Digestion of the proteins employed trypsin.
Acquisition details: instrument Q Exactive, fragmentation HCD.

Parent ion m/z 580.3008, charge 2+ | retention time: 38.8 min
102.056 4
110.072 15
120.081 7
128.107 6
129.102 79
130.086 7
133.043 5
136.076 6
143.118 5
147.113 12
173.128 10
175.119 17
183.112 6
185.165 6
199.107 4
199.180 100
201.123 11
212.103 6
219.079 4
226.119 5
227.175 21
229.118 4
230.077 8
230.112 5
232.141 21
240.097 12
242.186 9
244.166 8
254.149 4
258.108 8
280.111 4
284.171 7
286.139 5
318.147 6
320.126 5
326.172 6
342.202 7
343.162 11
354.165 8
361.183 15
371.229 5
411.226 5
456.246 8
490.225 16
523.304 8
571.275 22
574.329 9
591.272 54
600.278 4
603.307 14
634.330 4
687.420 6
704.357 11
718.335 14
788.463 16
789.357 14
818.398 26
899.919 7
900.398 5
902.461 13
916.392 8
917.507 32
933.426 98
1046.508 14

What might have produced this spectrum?
IIDNITEEGR (secure)

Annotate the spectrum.
102.056 is Imm-E, 175.119 is y1, 199.180 is a2, 201.123 is int. ID-CO, 227.175 is b2, 229.118 is int. ID, 230.077 is int. DN, 232.141 is y2, 342.202 is b3, 343.162 is int. IDN, 361.183 is y3, 456.246 is b4, 490.225 is y4, 591.272 is y5, 704.357 is y6, 818.398 is y7, 916.392 is y8-NH3, 933.426 is y8, 1046.508 is y9

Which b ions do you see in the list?
b2, b3 and b4.

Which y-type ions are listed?
y1, y2, y3, y4, y5, y6, y7, y8 and y9.

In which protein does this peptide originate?
E3 ubiquitin-protein ligase RNF213 (Rnf213, E9Q555), residues 1047 to 1056.